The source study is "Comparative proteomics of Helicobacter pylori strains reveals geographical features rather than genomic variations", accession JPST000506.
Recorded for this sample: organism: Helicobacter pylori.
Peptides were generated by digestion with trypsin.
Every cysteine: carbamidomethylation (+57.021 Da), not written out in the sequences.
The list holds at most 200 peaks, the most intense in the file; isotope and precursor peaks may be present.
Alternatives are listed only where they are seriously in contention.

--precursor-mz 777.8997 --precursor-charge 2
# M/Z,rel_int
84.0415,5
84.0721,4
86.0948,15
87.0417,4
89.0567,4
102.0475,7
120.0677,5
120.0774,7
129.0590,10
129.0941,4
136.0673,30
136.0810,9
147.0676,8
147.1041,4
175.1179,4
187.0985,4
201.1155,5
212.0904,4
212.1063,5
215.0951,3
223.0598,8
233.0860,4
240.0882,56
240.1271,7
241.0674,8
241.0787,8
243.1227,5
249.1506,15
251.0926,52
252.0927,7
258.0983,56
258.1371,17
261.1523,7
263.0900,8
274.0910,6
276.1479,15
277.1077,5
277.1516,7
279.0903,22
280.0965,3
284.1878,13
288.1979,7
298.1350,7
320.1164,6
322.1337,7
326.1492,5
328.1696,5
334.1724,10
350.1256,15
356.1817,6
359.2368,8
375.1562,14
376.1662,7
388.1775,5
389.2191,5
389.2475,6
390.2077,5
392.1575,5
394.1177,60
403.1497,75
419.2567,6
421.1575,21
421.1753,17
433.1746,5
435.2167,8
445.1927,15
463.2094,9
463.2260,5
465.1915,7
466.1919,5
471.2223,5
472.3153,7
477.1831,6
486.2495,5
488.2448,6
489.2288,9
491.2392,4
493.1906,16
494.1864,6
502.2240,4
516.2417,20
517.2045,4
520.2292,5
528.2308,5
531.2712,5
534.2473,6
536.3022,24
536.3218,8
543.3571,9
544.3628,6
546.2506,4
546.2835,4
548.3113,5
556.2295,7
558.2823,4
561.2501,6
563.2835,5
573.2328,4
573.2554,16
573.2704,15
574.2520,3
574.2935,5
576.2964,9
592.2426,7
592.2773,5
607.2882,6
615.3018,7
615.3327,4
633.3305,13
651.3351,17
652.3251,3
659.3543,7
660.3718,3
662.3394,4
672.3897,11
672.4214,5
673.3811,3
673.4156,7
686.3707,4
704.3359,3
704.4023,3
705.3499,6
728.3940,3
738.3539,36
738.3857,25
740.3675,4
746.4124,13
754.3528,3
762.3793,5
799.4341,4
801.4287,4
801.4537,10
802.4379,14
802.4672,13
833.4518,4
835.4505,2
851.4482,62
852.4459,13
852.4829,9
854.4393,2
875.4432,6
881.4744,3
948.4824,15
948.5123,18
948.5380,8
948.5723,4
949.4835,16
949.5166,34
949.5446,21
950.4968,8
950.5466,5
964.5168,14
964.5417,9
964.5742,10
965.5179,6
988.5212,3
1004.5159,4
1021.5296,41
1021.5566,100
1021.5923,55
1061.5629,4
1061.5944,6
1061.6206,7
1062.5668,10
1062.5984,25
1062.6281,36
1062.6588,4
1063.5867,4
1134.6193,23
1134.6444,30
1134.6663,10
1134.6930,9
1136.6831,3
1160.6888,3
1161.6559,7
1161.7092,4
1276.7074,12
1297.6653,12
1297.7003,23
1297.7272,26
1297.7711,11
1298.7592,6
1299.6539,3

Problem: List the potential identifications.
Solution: EQYLGLLSDFLEK
Posterior probability: 99%

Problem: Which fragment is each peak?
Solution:
536.3022	y4
651.3351	y5
738.3539	y6
851.4482	y7
964.5417	y8
1021.5566	y9
1134.6444	y10
1297.7003	y11
421.1753	b3
534.2473	b4
633.3305	y5-H2O
833.4518	y7-H2O
1004.5159	y9-NH3
241.0787	b2-NH3
516.2417	b4-H2O
573.2704	b5-H2O
799.4341	b7-H2O
86.0948	immonium L/I
852.4459	y7 isotope
Another precursor seems to contribute: DYDVLFEEAIALR (2+, m/z 777.39): y1 175.1179, y3 359.2368, b4 493.1906, y5 543.3571, y8 948.5123, y9 1061.5944